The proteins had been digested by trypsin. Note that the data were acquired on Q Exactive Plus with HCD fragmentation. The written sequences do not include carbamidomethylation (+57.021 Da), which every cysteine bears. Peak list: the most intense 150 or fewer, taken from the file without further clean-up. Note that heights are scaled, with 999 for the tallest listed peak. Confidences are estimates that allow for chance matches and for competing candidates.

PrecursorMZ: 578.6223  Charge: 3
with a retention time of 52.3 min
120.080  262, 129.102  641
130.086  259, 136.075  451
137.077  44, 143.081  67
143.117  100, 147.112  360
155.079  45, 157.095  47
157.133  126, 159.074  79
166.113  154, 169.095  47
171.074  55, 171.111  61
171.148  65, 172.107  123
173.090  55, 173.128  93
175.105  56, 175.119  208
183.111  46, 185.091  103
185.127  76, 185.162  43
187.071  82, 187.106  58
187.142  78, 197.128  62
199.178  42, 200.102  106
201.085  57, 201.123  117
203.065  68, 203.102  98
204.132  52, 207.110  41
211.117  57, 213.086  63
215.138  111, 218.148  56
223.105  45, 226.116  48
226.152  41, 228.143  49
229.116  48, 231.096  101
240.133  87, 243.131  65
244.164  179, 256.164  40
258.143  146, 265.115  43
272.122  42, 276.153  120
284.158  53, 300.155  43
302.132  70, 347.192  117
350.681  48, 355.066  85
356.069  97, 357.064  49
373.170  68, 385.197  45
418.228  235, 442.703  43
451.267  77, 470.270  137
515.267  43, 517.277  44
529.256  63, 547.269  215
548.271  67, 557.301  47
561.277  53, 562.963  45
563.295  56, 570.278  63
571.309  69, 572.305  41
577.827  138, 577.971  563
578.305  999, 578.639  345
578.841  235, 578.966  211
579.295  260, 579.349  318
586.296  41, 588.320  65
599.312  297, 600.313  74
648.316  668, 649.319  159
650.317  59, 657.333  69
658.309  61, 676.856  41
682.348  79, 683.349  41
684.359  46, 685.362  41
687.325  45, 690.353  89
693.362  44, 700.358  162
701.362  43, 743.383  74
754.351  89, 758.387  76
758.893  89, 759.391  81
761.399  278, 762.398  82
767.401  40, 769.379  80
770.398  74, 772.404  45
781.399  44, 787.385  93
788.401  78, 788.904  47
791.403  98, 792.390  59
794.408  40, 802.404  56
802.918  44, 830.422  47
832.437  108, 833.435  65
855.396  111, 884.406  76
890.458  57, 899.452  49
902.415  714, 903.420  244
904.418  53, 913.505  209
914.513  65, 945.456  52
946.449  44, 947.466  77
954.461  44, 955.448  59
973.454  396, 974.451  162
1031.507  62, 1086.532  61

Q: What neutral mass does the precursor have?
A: 1732.845 Da, calculated as (m/z − 1.00728) × 3.

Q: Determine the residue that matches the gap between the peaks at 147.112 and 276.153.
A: Here the gap is 129.041, a match for glutamine (Q) with deamidation with its residue mass of 129.043.

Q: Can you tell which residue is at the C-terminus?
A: Residue: lysine (K).

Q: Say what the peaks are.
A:
y1+ 147.11
y2+ 276.15
y3+ 347.19
y4+ 418.23
y5+ 547.27
y6+ 648.32
y7+ 761.40
y8+ 832.44
y9+ 947.47
b2+ 228.14
b4+ 470.27
b5+ 599.31
b6+ 700.36
b6++ 350.68
b7+ 787.39
b8+ 902.42
b9+ 973.45
b10+ 1086.53
y1-H2O+ 129.10
y1-NH3+ 130.09
y2-H2O+ 258.14
y5-H2O+ 529.26
y7-H2O+ 743.38
b2-NH3+ 211.12
b6-H2O+ 682.35
b7-H2O+ 769.38
b7-H2O++ 385.20
b8-H2O+ 884.41
b8-H2O++ 442.70
b9-H2O+ 955.45
a7+ 759.39
a9+ 945.46
internal-AA 143.08
internal-AL-CO 157.13
internal-N[Deamidated]A-CO 159.07
internal-EA-CO 173.09
internal-AL 185.13
internal-N[Deamidated]A 187.07
internal-LT-CO 187.14
internal-LT-H2O 197.13
internal-EA 201.09
internal-SN[Deamidated] 203.07
internal-ET-CO 203.10
internal-ET-H2O 213.09
internal-LT 215.14
internal-ET 231.10
internal-IE 243.13
internal-EAA 272.12
internal-N[Deamidated]AL 300.16
internal-TEA 302.13
internal-TEAA 373.17
y5+ 13C 548.27
b5+ 13C 600.31
y6+ 13C 649.32
y6+ 13C2 650.32
b6-H2O+ 13C 683.35
b6+ 13C 701.36
y7+ 13C 762.40
y8+ 13C 833.44
b8+ 13C 903.42
b8+ 13C2 904.42
b9+ 13C 974.45

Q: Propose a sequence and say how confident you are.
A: {"ARIEETSN[Deamidated]ALTEAAQ[Deamidated]K": "confident, 99%"}

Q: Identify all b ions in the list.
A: b2, b4, b5, b6, b7, b8, b9 and b10.

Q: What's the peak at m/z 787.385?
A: The ion b7+ gives the peak at m/z 787.385; it corresponds to the first 7 residues (ARIEETS), charge 1+.

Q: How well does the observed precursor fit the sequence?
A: Expected m/z 578.6233; deviation -1.6 ppm.

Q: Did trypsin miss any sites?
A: n = 1; after R2.